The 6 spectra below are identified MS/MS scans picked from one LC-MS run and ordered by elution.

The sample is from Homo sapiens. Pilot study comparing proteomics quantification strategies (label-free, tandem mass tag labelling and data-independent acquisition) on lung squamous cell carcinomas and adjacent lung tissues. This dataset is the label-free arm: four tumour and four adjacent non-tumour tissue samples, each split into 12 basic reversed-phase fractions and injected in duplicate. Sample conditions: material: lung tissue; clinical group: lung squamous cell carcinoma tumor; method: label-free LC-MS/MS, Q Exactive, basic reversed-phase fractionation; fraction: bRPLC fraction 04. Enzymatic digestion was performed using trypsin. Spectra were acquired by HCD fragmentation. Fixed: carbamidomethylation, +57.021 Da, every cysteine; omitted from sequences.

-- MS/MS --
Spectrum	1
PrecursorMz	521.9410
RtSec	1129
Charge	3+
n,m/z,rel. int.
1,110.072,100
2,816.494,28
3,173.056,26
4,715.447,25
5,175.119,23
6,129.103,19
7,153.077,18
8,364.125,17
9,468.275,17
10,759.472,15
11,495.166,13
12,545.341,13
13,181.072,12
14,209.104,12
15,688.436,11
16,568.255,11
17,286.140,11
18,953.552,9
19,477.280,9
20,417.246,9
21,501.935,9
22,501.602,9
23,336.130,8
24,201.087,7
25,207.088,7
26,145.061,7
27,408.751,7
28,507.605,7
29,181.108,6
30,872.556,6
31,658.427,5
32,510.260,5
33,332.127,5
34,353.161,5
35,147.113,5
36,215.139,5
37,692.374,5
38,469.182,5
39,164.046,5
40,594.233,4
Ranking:
1. (+43.01)-HAEMVHTGLKLER (99%)
Molecular formula: C66H110N22O20S; Monoisotopic mass: 1562.7987 Da; Explained intensity: 57%; Bond coverage: 8 of 12
Assigned peaks: 110.072 imm(H), 153.077 a1, 175.119 y1, 181.072 b1, 201.087 internal AE, 332.127 internal AEM, 353.161 a3, 408.751 y7^2+, 417.246 y3, 468.275 y8-H2O^2+, 477.280 y8^2+, 545.341 y4, 658.427 y5, 692.374 y12^2+, 715.447 y6, 816.494 y7, 953.552 y8

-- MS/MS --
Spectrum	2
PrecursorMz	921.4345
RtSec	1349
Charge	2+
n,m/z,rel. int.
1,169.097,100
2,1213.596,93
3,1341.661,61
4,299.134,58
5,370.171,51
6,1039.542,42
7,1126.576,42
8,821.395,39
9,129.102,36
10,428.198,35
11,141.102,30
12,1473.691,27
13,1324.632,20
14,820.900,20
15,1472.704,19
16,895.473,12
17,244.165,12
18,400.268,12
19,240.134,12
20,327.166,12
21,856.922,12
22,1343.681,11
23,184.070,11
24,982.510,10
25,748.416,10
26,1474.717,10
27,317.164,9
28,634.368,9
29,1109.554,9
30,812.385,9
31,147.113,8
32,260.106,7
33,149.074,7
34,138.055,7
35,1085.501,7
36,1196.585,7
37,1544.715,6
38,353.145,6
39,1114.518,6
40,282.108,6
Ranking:
1. (+43.01)-SAPAMQSSGSFNYARPK (99%)
Molecular formula: C78H120N24O26S; Monoisotopic mass: 1840.8526 Da; Explained intensity: 86%; Bond coverage: 14 of 16
Assigned peaks: 129.102 y1-H2O, 141.102 internal AP-CO, 147.113 y1, 169.097 internal AP, 184.070 b2-H2O, 240.134 internal APA, 244.165 y2, 260.106 internal MQ, 299.134 b3, 370.171 b4, 400.268 y3, 428.198 internal PAMQ, 634.368 y5, 748.416 y6, 812.385 y15-NH3^2+, 820.900 y15^2+, 821.395 y15^2+ M+1, 895.473 y7, 982.510 y8, 1039.542 y9, 1109.554 y10-NH3, 1126.576 y10, 1196.585 y11-NH3, 1213.596 y11, 1324.632 y12-NH3, 1341.661 y12, 1472.704 y13

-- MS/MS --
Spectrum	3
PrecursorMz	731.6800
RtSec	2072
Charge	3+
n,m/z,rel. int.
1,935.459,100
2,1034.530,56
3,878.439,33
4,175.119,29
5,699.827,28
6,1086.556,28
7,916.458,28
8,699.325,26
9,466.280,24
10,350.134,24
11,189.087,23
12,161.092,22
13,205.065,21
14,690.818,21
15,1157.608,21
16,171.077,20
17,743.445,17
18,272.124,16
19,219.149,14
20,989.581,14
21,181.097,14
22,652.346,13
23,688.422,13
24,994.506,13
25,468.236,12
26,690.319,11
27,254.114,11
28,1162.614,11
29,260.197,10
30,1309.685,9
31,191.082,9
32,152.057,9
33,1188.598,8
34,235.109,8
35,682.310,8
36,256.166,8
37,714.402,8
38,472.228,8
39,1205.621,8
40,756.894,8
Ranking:
1. (+43.01)-TSTADYAMFKVGPEADKYR (90%)
Molecular formula: C96H145N25O32S; Monoisotopic mass: 2192.0208 Da; Explained intensity: 41%; Bond coverage: 8 of 18
Assigned peaks: 175.119 y1, 350.134 internal ADY, 466.280 y3, 468.236 y8^2+, 652.346 y5, 878.439 y7, 935.459 y8, 1034.530 y9, 1162.614 y10, 1309.685 y11

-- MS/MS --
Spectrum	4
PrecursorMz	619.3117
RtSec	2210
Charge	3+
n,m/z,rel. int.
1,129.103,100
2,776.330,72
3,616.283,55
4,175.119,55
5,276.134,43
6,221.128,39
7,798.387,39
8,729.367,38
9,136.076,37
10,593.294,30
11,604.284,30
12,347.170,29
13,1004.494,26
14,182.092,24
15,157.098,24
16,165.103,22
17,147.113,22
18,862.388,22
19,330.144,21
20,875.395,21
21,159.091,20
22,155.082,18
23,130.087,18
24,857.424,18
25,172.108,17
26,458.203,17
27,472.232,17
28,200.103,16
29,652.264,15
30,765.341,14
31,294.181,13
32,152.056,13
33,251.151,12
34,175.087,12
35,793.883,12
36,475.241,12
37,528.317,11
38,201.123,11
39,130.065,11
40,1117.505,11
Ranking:
1. (+43.01)-ILHGFKNQVGDENWR (99%)
Molecular formula: C82H122N26O24; Monoisotopic mass: 1854.9125 Da; Explained intensity: 34%; Bond coverage: 8 of 14
Assigned peaks: 129.103 a1, 157.098 b1, 159.091 imm(W), 175.119 y1, 475.241 y3, 604.284 y4, 776.330 y6, 793.883 y13^2+, 875.395 y7, 1117.505 y9

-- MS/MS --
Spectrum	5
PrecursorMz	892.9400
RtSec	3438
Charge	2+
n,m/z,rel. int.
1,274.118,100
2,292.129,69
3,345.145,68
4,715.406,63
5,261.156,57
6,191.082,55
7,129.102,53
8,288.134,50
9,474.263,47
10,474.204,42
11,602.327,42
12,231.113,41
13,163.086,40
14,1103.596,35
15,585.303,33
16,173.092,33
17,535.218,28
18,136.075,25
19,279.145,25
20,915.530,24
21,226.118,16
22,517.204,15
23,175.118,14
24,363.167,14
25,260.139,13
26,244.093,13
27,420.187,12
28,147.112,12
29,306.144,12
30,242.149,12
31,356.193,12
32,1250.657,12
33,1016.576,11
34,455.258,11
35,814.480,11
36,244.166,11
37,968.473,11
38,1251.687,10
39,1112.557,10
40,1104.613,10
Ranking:
1. (+43.01)-FTAGDFSTTVIQNVNK (90%)
Molecular formula: C78H121N21O27; Monoisotopic mass: 1783.8741 Da; Explained intensity: 69%; Bond coverage: 14 of 15
Assigned peaks: 129.102 y1-H2O, 147.112 y1, 163.086 a1, 173.092 internal TA, 191.082 b1, 242.149 internal IQ, 244.093 internal AGD, 261.156 y2, 274.118 b2-H2O, 292.129 b2, 356.193 internal IQN, 363.167 b3, 420.187 b4, 455.258 internal VIQN, 474.263 y4, 517.204 b5-H2O, 535.218 b5, 585.303 y5-NH3, 602.327 y5, 715.406 y6, 814.480 y7, 915.530 y8, 1016.576 y9, 1103.596 y10, 1250.657 y11

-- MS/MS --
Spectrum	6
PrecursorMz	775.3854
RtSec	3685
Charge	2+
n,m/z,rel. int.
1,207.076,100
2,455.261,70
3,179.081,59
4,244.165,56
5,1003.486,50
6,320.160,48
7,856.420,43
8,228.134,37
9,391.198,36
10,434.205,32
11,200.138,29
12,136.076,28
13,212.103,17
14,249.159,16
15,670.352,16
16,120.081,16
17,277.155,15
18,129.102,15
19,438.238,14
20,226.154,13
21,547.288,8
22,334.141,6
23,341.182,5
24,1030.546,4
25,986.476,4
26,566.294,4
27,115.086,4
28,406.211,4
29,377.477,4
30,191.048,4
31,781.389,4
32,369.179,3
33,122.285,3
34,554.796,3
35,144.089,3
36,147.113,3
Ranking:
1. (+43.01)-YLNIFGESQPNPK (99%)
Molecular formula: C70H104N18O22; Monoisotopic mass: 1548.7573 Da; Explained intensity: 92%; Bond coverage: 9 of 12
Assigned peaks: 120.081 imm(F), 129.102 y1-H2O, 136.076 imm(Y), 147.113 y1, 179.081 a1, 200.138 internal LN-CO, 207.076 b1, 212.103 internal PN, 226.154 y2-H2O, 228.134 internal LN, 244.165 y2, 320.160 b2, 334.141 internal FGE, 341.182 y3-NH3, 391.198 y7-H2O^2+, 406.211 a3, 434.205 b3, 438.238 y4-NH3, 455.261 y4, 547.288 b4, 566.294 y5-NH3, 670.352 y6, 781.389 y7-H2O, 856.420 y8, 1003.486 y9